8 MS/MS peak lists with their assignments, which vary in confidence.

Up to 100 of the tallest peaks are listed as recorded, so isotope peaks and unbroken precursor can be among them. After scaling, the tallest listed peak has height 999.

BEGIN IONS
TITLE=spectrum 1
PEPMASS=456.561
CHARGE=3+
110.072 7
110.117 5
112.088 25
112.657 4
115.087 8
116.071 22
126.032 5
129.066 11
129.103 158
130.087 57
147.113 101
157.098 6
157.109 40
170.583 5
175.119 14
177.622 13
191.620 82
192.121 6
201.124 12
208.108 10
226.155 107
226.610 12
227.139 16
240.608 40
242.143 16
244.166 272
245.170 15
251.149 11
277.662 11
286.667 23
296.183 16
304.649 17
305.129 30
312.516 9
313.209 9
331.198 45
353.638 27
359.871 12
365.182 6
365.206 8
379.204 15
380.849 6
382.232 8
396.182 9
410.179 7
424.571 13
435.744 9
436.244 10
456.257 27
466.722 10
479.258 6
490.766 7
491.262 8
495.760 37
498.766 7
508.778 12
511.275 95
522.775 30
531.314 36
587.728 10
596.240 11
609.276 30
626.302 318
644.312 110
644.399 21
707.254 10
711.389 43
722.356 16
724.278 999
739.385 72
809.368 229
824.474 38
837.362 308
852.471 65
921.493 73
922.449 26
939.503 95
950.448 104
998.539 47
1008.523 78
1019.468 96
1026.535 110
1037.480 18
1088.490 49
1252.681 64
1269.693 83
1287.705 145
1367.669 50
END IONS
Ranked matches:
1. RRS(ph)EDILSSPK (secure, 99%)
Matched intensity: 75%; Backbone bonds with an ion: 9 of 10
Peak labels: 724.278 = b5, 626.302 = b5-98, 837.362 = b6, 244.166 = y2, 809.368 = a6, 129.103 = y1-18, 1026.535 = b9-98, 226.155 = y2-18, 950.448 = b7, 147.113 = y1, 1019.468 = b8-18, 511.275 = b4-98, 939.503 = b8-98, 191.620 = b3-98^2+, 739.385 = b6-98, 852.471 = b7-98, 130.087 = y1-17, 1367.669 = parent, 331.198 = y3, 157.109 = b2^2+, 240.608 = b3^2+, 531.314 = y5, 305.129 = b4^2+, 353.638 = b5-18^2+, 922.449 = a7, 112.088 = imm. R-17, 644.399 = y6, 1037.480 = b8, 296.183 = b2-17, 227.139 = y2-17, 245.170 = y2 13C, 201.124 = int LS, 707.254 = b5-17, 466.722 = b7-18^2+, 313.209 = b2, 382.232 = b3-98, 410.179 = b6-18^2+, 157.098 = y3-18^2+, 192.121 = b3-98^2+ 13C

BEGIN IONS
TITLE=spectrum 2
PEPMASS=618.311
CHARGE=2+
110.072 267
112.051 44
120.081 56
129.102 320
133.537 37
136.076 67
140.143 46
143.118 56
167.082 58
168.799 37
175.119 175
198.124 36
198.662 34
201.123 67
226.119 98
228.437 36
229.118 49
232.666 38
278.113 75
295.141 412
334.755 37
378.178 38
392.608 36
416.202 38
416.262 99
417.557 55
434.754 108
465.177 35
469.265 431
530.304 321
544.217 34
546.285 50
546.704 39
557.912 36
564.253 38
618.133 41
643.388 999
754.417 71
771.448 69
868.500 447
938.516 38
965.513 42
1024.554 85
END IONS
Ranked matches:
1. ISS(ph)PQINGAIR (secure, 99%)
Matched intensity: 59%; Backbone bonds with an ion: 7 of 10
Peak labels: 643.388 = y6, 868.500 = y8, 469.265 = y9-98^2+, 530.304 = y5, 175.119 = y1, 434.754 = y8^2+, 416.262 = y4, 226.119 = int PQ, 1024.554 = y10-98, 754.417 = y7-17, 771.448 = y7, 201.123 = b2, 198.124 = int PQ-28, 465.177 = b4

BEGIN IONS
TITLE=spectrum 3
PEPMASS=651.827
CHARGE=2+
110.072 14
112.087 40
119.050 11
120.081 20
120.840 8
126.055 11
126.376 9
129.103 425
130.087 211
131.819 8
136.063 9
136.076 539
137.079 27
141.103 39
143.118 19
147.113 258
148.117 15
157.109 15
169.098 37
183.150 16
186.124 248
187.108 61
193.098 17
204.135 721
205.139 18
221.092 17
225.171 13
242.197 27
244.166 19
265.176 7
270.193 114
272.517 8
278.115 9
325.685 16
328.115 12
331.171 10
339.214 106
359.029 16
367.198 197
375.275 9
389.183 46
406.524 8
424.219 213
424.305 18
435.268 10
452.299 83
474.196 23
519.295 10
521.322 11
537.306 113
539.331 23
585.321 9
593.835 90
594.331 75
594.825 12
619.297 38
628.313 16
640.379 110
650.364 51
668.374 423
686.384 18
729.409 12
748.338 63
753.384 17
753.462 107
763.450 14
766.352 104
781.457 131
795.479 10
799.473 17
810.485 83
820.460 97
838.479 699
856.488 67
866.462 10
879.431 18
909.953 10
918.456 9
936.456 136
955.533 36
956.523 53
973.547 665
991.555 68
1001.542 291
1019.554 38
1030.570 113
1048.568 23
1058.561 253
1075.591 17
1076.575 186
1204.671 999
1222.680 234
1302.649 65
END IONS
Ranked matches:
1. RLS(ph)LSELGYGK (secure, 99%)
Matched intensity: 61%; Backbone bonds with an ion: 8 of 10
Peak labels: 204.135 = y2, 838.479 = b8-98, 136.076 = imm. Y, 129.103 = y1-18, 668.374 = b6-98, 1001.542 = b9-98, 147.113 = y1, 1058.561 = b10-98, 186.124 = y2-18, 424.219 = y4, 130.087 = y1-17, 367.198 = y3, 936.456 = b8, 781.457 = b7-98, 270.193 = b2, 537.306 = y5, 339.214 = b3-98, 766.352 = b6, 452.299 = b4-98, 1302.649 = parent, 748.338 = b6-18, 187.108 = y2-17, 112.087 = imm. R-17, 619.297 = b5-18, 137.079 = imm. Y 13C, 242.197 = a2, 539.331 = b5-98, 1048.568 = y10-98, 879.431 = b7, 205.139 = y2 13C, 221.092 = int GY, 753.384 = y7, 193.098 = int GY-28, 148.117 = y1 13C, 866.462 = y8, 278.115 = int GYG

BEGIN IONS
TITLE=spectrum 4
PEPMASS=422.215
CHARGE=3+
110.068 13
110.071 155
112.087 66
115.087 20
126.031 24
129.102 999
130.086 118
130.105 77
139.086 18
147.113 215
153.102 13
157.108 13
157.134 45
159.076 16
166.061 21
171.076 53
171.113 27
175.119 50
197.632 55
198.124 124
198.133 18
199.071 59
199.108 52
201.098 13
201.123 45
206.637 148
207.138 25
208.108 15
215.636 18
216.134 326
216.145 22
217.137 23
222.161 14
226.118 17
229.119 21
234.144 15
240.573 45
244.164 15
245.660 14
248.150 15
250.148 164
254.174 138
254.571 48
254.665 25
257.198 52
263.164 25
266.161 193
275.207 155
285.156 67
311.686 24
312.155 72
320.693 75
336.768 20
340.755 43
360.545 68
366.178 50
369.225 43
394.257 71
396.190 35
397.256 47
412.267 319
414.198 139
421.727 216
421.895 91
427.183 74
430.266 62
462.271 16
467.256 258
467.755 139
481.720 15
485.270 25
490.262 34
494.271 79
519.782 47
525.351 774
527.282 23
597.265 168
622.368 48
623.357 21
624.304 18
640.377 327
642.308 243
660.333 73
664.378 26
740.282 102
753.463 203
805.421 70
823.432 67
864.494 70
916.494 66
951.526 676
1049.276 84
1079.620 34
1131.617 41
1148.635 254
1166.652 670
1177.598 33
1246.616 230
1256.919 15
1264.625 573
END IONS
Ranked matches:
1. SKS(ph)EIDLHKK (probable, 95%)
Matched intensity: 62%; Backbone bonds with an ion: 8 of 9
Peak labels: 129.102 = y1-18, 525.351 = y4, 951.526 = y8-98, 1264.625 = parent, 640.377 = y5, 216.134 = b2, 412.267 = y3, 642.308 = b6-98, 147.113 = y1, 753.463 = y6, 266.161 = int HK, 275.207 = y2, 110.071 = imm. H, 206.637 = y3^2+, 414.198 = b4-98, 198.124 = b2-18, 130.086 = y1-17, 740.282 = b6, 494.271 = int DLHK, 130.105 = y1-18 13C, 320.693 = y5^2+, 394.257 = y3-18, 864.494 = y7-18, 285.156 = b3-98, 199.108 = b2-17, 257.198 = y2-18, 366.178 = int DLH, 622.368 = y5-18, 201.123 = int ID-28, 1079.620 = y9-98, 1177.598 = y9, 254.665 = y4-17^2+, 207.138 = y3^2+ 13C, 311.686 = y5-18^2+, 217.137 = b2 13C, 527.282 = b5-98, 623.357 = y5-17, 229.119 = int ID

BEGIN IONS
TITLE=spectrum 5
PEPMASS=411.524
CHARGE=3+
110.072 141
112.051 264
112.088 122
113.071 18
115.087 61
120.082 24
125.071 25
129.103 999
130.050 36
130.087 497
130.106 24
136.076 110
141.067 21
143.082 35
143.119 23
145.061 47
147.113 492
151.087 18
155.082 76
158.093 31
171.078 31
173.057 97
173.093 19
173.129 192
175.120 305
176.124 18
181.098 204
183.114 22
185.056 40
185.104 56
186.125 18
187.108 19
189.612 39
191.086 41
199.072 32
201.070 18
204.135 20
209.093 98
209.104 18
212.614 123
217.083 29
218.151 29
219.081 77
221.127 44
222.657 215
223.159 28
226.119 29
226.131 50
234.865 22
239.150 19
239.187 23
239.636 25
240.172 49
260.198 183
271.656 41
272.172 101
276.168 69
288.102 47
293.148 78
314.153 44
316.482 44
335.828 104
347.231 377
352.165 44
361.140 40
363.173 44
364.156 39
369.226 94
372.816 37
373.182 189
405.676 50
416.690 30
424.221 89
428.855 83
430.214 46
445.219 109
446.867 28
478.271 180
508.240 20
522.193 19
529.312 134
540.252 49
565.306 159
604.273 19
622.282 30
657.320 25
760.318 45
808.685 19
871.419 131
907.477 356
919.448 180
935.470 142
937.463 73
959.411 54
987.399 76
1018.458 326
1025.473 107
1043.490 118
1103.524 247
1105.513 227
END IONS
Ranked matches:
1. KKS(ph)DESMSLK (secure, 98%)
Matched intensity: 31%; Backbone bonds with an ion: 6 of 9
Peak labels: 129.103 = b2^2+, 130.087 = y1-17, 147.113 = y1, 347.231 = y3, 260.198 = y2, 478.271 = y4, 565.306 = y5, 240.172 = b2-17, 221.127 = b4-98^2+, 239.636 = y4^2+, 657.320 = b6-98, 239.187 = b2-18, 522.193 = b4-17

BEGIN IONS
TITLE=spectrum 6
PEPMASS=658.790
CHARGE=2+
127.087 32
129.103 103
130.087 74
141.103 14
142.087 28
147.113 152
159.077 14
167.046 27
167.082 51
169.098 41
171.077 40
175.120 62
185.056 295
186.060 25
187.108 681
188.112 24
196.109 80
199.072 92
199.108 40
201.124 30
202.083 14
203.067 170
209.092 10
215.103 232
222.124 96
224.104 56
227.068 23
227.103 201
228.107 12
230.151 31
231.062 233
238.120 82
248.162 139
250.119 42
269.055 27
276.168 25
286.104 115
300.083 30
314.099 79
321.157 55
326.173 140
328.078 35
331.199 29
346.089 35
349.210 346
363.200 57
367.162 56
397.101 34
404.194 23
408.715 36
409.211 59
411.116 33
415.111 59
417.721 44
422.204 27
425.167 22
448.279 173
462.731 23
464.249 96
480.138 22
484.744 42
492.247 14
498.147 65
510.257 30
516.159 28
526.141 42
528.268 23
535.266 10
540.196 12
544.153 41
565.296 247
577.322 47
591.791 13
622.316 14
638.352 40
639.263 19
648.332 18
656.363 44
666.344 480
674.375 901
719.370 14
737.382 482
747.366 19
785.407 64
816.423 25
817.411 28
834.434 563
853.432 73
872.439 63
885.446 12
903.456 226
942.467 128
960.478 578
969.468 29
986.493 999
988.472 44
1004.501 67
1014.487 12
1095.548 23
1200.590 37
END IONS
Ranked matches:
1. DVTS(ph)PATTTSTR (probable, 95%)
Matched intensity: 33%; Backbone bonds with an ion: 9 of 11
Peak labels: 187.108 = a2, 834.434 = y8, 737.382 = y7, 666.344 = y6, 565.296 = y5, 215.103 = b2, 903.456 = y9-98, 464.249 = y4, 1004.501 = y10-98, 175.120 = y1, 409.211 = y8-17^2+, 363.200 = y3, 417.721 = y8^2+, 408.715 = y8-18^2+, 817.411 = y8-17, 816.423 = y8-18, 276.168 = y2, 188.112 = a2 13C, 648.332 = y6-18, 719.370 = y7-18

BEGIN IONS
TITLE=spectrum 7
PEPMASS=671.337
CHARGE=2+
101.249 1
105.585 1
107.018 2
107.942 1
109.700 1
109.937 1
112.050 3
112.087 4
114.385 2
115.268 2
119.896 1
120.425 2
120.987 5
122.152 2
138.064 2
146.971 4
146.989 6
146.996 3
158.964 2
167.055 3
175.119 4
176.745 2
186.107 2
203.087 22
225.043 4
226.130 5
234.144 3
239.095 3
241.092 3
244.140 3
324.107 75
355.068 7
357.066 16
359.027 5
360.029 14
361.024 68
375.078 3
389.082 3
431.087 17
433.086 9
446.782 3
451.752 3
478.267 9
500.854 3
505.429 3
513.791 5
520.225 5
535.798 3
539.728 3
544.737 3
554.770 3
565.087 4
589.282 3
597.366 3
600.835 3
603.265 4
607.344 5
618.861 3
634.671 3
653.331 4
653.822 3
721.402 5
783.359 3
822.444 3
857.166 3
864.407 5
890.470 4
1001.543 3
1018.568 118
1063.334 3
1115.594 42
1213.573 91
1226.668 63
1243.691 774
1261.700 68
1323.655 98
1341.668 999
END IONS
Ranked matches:
1. RS(ph)PVTSRPFSK (uncertain, 60%)
Peak labels: 1341.668 = parent, 1018.568 = y9, 324.107 = b2, 478.267 = y4, 864.407 = b7, 721.402 = y6, 520.225 = b4, 226.130 = b2-98, 603.265 = b5-18, 112.087 = imm. R-17, 589.282 = b10-18^2+, 1001.543 = y9-17, 822.444 = y7, 554.770 = b9^2+, 234.144 = y2

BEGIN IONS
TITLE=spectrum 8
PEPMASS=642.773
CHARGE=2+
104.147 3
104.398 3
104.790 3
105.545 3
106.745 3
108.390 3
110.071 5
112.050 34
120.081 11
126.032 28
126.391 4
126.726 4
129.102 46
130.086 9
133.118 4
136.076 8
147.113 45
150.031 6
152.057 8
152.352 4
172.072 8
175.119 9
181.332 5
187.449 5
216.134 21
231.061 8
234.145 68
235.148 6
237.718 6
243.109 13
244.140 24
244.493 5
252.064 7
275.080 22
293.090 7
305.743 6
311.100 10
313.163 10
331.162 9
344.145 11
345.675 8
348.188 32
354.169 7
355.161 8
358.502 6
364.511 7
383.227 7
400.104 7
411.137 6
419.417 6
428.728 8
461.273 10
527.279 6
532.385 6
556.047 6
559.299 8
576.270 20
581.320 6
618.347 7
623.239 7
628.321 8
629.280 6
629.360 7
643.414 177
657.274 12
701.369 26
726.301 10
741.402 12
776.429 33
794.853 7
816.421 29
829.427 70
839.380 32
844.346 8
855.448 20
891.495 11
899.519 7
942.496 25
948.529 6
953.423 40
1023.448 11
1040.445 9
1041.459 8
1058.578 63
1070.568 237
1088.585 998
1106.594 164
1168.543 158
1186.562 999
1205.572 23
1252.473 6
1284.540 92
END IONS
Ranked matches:
1. RSS(ph)FVS(ph)LNSK (probable, 85%)
2. RS(ph)SFVS(ph)LNSK (outside chance, 5%)
Matched intensity: 13%; Backbone bonds with an ion: 7 of 9
Peak labels, assuming the first: 1284.540 = parent, 234.145 = y2, 129.102 = y1-18, 147.113 = y1, 953.423 = b8-98, 776.429 = y7-98, 839.380 = b7-98, 348.188 = y3, 244.140 = b2, 216.134 = y2-18, 657.274 = b5, 120.081 = imm. F, 726.301 = b6-98, 461.273 = y4, 313.163 = b3-98, 130.086 = y1-17, 331.162 = y3-17, 559.299 = b5-98, 629.360 = y6-98, 235.148 = y2 13C, 629.280 = a5, 411.137 = b3

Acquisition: The origin of the sample is Exaiptasia diaphana. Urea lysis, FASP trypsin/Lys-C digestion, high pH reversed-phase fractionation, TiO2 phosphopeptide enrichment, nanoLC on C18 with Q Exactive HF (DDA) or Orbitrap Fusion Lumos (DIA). The protein sample was treated with trypsin for digestion. Where isotope peaks gave a fragment's charge, it was converted to its singly charged m/z.